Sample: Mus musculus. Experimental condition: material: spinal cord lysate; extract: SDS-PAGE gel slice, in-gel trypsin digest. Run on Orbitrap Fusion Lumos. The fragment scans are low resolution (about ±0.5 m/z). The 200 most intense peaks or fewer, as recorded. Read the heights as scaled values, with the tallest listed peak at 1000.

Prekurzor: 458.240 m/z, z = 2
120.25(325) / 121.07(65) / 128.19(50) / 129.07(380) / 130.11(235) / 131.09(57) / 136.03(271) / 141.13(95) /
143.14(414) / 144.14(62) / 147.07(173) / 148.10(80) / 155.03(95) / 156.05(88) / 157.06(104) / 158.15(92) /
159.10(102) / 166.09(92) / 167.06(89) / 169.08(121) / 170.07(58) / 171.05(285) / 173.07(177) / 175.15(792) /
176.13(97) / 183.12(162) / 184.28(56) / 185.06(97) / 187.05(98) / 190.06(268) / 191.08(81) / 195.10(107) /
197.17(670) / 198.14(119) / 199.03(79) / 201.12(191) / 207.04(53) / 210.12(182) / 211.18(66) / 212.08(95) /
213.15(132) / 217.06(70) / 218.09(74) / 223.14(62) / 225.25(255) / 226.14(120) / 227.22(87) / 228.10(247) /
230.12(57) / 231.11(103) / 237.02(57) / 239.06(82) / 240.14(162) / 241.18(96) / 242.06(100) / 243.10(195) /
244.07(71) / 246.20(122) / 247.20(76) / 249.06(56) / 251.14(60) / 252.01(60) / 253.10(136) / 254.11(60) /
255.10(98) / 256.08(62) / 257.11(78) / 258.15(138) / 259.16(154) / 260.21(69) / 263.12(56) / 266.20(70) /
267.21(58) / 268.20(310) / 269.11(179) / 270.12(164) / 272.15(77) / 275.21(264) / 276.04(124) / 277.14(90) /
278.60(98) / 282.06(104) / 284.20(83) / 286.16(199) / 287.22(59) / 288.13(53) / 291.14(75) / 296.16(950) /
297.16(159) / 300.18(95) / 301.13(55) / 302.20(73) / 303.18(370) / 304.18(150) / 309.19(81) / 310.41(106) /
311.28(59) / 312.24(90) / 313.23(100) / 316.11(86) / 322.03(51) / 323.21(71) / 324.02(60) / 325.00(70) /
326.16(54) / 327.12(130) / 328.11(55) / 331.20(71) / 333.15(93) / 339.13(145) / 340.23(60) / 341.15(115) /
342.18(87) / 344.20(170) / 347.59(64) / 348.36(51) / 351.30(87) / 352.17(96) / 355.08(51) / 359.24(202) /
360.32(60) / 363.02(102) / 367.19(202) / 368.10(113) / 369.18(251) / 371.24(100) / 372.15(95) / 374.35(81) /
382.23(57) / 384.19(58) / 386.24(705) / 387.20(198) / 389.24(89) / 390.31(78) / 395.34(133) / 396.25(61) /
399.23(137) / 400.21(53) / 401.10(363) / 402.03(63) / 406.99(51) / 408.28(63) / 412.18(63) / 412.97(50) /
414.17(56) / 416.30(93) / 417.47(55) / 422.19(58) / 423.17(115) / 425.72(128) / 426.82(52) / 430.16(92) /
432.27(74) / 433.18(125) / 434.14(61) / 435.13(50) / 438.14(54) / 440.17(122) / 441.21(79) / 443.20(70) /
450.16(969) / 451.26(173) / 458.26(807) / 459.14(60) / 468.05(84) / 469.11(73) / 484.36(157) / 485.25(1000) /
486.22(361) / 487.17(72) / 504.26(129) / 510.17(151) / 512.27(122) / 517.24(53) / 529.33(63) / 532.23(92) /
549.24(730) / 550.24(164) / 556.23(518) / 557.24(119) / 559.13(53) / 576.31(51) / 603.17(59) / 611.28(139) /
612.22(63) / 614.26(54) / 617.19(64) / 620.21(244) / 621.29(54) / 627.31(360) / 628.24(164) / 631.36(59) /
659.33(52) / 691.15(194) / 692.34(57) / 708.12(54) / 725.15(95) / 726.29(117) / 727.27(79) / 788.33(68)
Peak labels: 450.16 is y3; 296.16 is b3; 175.15 is y1; 549.24 is y4; 197.17 is a2; 303.18 is y2; 268.20 is a3; 367.19 is b4; 286.16 is y2-NH3; 451.26 is y3 M+1; 550.24 is y4 M+1; 157.06 is y1-H2O
Putative peptide: [Gln->pyro-Glu]-QIAAVM[Oxidation]QR, 0.99
Chemical formula: C38H66N12O12S | Observed mass: 914.465 Da | Stretches of unproven order: Q1-A3